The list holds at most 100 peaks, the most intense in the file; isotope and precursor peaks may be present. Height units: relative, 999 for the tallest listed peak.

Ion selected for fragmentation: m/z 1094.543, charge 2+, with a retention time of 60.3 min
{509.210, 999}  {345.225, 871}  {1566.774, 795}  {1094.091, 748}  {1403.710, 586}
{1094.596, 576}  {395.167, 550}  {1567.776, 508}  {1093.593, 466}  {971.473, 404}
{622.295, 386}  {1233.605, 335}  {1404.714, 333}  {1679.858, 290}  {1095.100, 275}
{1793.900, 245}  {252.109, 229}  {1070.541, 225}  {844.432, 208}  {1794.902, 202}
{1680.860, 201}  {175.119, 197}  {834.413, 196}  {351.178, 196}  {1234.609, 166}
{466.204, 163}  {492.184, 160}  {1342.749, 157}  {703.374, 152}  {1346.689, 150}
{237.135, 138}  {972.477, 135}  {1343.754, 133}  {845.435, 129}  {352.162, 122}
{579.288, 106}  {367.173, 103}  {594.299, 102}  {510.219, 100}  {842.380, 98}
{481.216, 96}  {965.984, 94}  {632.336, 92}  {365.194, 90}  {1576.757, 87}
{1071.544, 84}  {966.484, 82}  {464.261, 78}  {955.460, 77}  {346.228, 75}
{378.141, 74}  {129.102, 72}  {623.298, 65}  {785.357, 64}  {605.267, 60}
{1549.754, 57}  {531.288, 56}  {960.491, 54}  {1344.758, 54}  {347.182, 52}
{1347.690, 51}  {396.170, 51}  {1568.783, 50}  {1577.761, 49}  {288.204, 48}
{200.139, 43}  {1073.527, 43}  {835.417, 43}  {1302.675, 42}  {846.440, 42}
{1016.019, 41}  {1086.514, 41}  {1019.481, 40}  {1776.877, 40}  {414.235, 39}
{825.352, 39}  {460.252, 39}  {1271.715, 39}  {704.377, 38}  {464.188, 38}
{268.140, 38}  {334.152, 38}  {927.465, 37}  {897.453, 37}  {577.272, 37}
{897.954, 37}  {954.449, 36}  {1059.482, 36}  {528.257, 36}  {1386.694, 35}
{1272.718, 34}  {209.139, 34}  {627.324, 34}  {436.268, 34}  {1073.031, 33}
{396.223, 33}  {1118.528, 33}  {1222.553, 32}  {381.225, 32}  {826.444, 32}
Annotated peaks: y1 = 175.119, internal-VH-CO = 209.139, internal-VH = 237.135, internal-HN = 252.109, y2 = 288.204, y3 = 345.225, y3 13C = 346.228, internal-VHN = 351.178, internal-HNI = 365.194, a3 = 367.173, b3 = 395.167, b3 13C = 396.170, y4 = 460.252, internal-VHNI = 464.261, a4 = 481.216, b4-NH3 = 492.184, b4 = 509.210, internal-HNIY = 528.257, y5 = 531.288, a5 = 594.299, b5-NH3 = 605.267, b5 = 622.295, b5 13C = 623.298, y6 = 632.336, y7 = 703.374, y7 13C = 704.377, b6 = 785.357, b7-NH3 = 825.352, y8 = 834.413, y8 13C = 835.417, b7 = 842.380, y16++ = 897.453, y16++ 13C = 897.954, a8 = 927.465, y9-NH3 = 954.449, b8 = 955.460, y17++ = 965.984, y17++ 13C = 966.484, y9 = 971.473, y9 13C = 972.477, y10 = 1070.541, y10 13C = 1071.544, b9 = 1118.528, y11 = 1233.605, y11 13C = 1234.609, y12 = 1346.689, y12 13C = 1347.690, y13-NH3 = 1386.694, y13 = 1403.710, y13 13C = 1404.714, y14-NH3 = 1549.754, y14 = 1566.774, y14 13C = 1567.776, y14 13C2 = 1568.783, y15 = 1679.858, y15 13C = 1680.860, y16-NH3 = 1776.877, y16 = 1793.900, y16 13C = 1794.902
Assignment: (+43.01)-DVHNIYGLYVHMATADGLR
How sure: 99%
Chemical formula: C96H146N28O29S
Explained intensity: 71%
Backbone bonds with an ion: 17 of 18
Source protein: Neutral alpha-glucosidase AB (GANAB, Q14697)
Protein positions: 570-588
Organism: Homo sapiens
Measured neutral mass: 2187.071 Da
Order not fixed by the main ion series: D1-V2

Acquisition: The sample comes from Homo sapiens. Recorded for this sample: clinical group: histologically normal; time: fetal; material: testis; extract: basic reversed-phase peptide fractionation; method: basic reversed-phase fractionation, LTQ Orbitrap Elite; fraction: 19. Protein cleavage by trypsin. Fragmentation used: HCD.